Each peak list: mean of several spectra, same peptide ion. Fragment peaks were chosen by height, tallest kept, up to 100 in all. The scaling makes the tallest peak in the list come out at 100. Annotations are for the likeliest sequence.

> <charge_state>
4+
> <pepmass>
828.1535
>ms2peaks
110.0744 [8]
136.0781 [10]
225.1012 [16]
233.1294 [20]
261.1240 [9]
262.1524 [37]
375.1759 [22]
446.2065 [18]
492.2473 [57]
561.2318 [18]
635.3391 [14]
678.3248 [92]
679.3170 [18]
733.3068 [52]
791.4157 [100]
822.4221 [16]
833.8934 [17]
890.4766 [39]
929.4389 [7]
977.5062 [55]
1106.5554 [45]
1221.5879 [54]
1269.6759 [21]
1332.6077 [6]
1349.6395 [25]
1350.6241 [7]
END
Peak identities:
- 791.42: y_6+
- 678.32: y_5+
- 492.25: y_4+
- 977.51: y_8+
- 1221.59: y_10+
- 733.31: b_7+
- 1106.56: y_9+
- 890.48: y_7+
- 262.15: y_2+
- 1349.64: y_11+
- 1269.68: b_12+
- 233.13: internal PY-CO
- 679.32: y_5+ isotope
- 446.21: internal PGYQ
- 561.23: internal PGYQD
- 833.89: y_14++
- 822.42: b_15++
- 225.10: b_2+
- 635.34: b_12++
- 136.08: immonium Y
- 261.12: internal PY
- 110.07: a_1+
- 929.44: b_9+
- 1350.62: y_11+ isotope
- 1332.61: y_11-NH3+
Peptide candidates:
1) HSQGEGHPVKLVPYNPGYQDESVLWTESR (prob. 99%)
PTMs: none
Formula: C147H217N41O47
Monoisotopic mass: 3308.5851 Da
Bond coverage: 14 of 28

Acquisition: Sample species: Zea mays. The method of fragmentation was CID.